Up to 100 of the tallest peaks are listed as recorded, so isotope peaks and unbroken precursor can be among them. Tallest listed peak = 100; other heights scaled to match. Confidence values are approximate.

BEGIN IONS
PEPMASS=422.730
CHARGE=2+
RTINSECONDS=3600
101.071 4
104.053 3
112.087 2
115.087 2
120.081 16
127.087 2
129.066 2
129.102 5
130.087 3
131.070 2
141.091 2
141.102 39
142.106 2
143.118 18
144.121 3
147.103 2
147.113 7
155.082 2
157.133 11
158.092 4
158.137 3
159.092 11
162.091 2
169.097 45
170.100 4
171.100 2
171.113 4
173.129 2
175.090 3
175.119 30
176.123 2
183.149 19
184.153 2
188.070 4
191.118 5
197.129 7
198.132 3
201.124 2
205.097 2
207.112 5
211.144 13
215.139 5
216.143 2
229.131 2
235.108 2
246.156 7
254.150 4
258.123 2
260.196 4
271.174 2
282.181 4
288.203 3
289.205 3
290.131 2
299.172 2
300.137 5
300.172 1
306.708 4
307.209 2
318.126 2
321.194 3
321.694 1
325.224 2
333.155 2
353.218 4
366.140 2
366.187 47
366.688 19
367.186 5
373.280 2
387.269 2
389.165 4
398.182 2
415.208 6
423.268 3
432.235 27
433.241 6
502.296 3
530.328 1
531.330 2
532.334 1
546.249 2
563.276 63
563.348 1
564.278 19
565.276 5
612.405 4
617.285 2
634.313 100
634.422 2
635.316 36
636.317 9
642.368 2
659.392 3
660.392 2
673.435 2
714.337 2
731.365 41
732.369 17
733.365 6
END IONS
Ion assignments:
y5+ 634.313
y4+ 563.276
y6++ 366.187
int. PA 169.097
y6+ 731.365
int. PA-CO 141.102
y5+ 13C 635.316
y1+ 175.119
y3+ 432.235
y6++ 13C 366.688
a2+ 183.149
y4+ 13C 564.278
y6+ 13C 732.369
b2+ 211.144
W immonium 159.092
y5+ 13C2 636.317
y2+ 246.156
y3+ 13C 433.241
y3-NH3+ 415.208
y4+ 13C2 565.276
y6++ 13C2 367.186
int. PAM 300.137
y1-NH3+ 158.092
b3+ 282.181
int. AMW 389.165
int. PA 13C 170.100
M immonium 104.053
y4-NH3+ 546.249
y2-NH3+ 229.131
int. PA-CO 13C 142.106
y1+ 13C 176.123
int. MW-CO 290.131
R-NH3 immonium 112.087
a2+ 13C 184.153
y6-NH3+ 714.337
int. MW 318.126
y5-NH3+ 617.285
int. WA 258.123
Rank 1: LPAMWAR
How sure: confident, 99%
Modifications: none
Matched intensity: 74%
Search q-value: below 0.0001
Measured neutral mass: 843.445 Da

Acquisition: The specimen is from Chlamydomonas reinhardtii. Digestion of the proteins employed trypsin. How were the spectra acquired? On Q Exactive HF, using HCD.